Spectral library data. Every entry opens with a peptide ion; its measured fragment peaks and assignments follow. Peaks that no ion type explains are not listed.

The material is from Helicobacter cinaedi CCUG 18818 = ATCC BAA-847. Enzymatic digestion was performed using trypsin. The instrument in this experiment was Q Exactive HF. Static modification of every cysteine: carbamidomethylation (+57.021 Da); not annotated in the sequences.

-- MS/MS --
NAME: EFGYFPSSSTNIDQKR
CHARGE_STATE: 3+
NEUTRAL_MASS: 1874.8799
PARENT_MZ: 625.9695
m/z	INTENSITY	annotation
102.055	5	a1
120.081	60	immonium F
136.076	100	immonium Y
157.097	9	internal PS-CO
158.092	5	y1-NH3
167.081	4	internal PS-H2O
175.119	15	y1
185.092	9	internal PS
193.097	31	internal GY-CO
217.133	6	internal FP-CO
221.092	7	internal GY
245.129	4	internal FP
249.123	31	a2
259.108	26	b2-H2O
277.119	5	b2
334.140	4	b3
368.161	4	internal FGY
431.273	18	y3
479.194	7	b4-H2O
495.227	5	internal YFPS
524.773	8	y9++
546.299	17	y4
568.288	14	y10++
607.807	7	y11-H2O++
608.313	8	y11-H2O++ 13C
616.816	59	y11++
659.384	10	y5
690.350	15	y12++
773.427	15	y6
874.473	16	y7
961.502	15	y8
1048.540	23	y9
1135.572	28	y10
1232.623	20	y11
Conf.: 0.99

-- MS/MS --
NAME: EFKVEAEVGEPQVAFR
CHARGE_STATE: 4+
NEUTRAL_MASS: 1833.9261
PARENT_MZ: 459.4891
m/z	INTENSITY	annotation
102.055	37	a1
120.081	30	immonium F
129.103	31	internal VG-CO
157.098	5	internal VG
158.093	9	y1-NH3
159.077	7	internal GE-CO
175.119	50	y1
187.072	23	internal GE
198.124	7	internal PQ-CO
201.088	11	internal EA
226.119	42	internal PQ
249.126	6	a2
284.126	5	internal GEP
286.141	7	internal EVG
305.161	18	y2-NH3
322.188	28	y2
350.693	27	y6-NH3++
359.205	28	y6++
376.200	6	y3-NH3
387.204	5	b3-H2O
393.224	100	y3
486.274	23	b4-H2O
492.294	100	y4
504.283	5	b4
566.299	8	y10++
603.326	43	y5-NH3
615.317	21	b5-H2O
620.354	22	y5
633.329	5	b5
686.349	17	b6-H2O
717.401	27	y6
815.392	24	b7-H2O
833.413	13	b7
914.460	6	b8-H2O
971.484	6	b9-H2O
989.488	7	b9
1118.528	5	b10
Conf.: 0.99

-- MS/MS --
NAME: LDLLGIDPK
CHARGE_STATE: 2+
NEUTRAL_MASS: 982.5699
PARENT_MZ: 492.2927
m/z	INTENSITY	annotation
101.108	1	immonium K
129.103	12	y1-H2O
130.086	5	y1-NH3
143.118	3	internal LG-CO
147.113	14	y1
171.113	2	internal LG
199.180	7	internal LL-CO
201.123	15	a2
226.155	11	y2-H2O
227.137	1	y2-NH3
227.177	4	internal LL
229.118	28	b2
244.166	100	y2
284.197	4	internal LLG
286.139	4	internal GID
314.207	3	a3
341.181	1	y3-H2O
342.203	15	b3
359.193	7	y3
399.224	12	internal DLLG
472.275	1	y4
512.310	4	b5
529.298	29	y5
642.381	16	y6
755.465	12	y7
870.493	8	y8
Conf.: 0.99

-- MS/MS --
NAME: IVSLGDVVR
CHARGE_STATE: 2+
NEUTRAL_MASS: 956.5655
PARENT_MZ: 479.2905
m/z	INTENSITY	annotation
173.128	9	internal SL-CO
175.119	13	y1
185.165	51	a2
187.107	3	internal VS
201.124	6	internal SL
213.159	16	b2
257.162	3	y2-NH3
272.123	2	internal GDV
282.182	3	b3-H2O
300.190	3	b3
373.171	3	internal SLGD
373.254	16	y3
528.280	2	y5-NH3
545.306	25	y5
658.388	11	y6
727.408	2	y7-H2O
745.421	100	y7
826.480	3	y8-H2O
844.490	15	y8
Conf.: 0.99

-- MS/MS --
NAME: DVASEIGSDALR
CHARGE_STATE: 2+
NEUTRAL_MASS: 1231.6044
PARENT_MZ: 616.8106
m/z	INTENSITY	annotation
102.055	4	immonium E
141.066	3	internal AS-H2O
143.118	11	internal VA-CO
159.076	6	internal AS
171.113	3	internal VA
175.119	11	y1
187.108	100	a2
199.071	3	internal SE-H2O
215.103	40	b2
217.082	6	internal SE
270.109	10	internal ASE-H2O
271.176	3	y2-NH3
286.138	14	b3
288.118	4	internal ASE
355.161	7	b4-H2O
359.240	17	y3
373.169	3	b4
484.202	6	b5-H2O
561.300	8	y5
601.299	3	y6-NH3
731.405	41	y7
842.438	4	y8-H2O
860.447	19	y8
947.481	36	y9
1000.509	4	y10-H2O
1018.517	32	y10
Conf.: 0.99